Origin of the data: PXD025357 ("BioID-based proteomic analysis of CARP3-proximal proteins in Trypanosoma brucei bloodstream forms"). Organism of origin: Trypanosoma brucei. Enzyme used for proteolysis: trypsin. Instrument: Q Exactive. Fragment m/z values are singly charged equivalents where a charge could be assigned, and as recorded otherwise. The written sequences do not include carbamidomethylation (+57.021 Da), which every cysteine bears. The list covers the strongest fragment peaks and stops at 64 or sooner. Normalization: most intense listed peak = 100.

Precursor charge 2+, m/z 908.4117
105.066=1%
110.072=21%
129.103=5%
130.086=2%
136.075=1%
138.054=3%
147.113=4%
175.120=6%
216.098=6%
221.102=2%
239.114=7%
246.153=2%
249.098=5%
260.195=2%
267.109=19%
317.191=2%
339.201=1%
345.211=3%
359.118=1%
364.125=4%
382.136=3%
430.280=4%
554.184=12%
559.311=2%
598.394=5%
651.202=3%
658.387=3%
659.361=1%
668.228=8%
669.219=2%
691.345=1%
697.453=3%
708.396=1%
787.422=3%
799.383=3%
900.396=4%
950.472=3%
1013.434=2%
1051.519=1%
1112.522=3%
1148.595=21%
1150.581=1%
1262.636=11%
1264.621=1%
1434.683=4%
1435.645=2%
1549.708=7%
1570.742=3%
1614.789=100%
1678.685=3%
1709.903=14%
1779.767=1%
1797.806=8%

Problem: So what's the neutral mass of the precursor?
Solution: Applying (m/z − 1.00728) × 2 yields 1814.809 Da.

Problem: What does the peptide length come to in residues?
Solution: The peptide has 16 residues.

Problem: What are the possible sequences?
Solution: HEDGDNPTYEVELAAR
Conf.: 99%

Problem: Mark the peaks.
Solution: 175.120 -> y1, 246.153 -> y2, 317.191 -> y3, 430.280 -> y4, 559.311 -> y5, 658.387 -> y6, 787.422 -> y7, 1148.595 -> y10, 1262.636 -> y11, 1434.683 -> y13, 1549.708 -> y14, 267.109 -> b2, 382.136 -> b3, 554.184 -> b5, 668.228 -> b6, 249.098 -> b2-H2O, 364.125 -> b3-H2O, 651.202 -> b6-NH3, 239.114 -> a2, 110.072 -> H immonium, 136.075 -> Y immonium

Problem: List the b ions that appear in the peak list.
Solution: b2, b3, b5 and b6.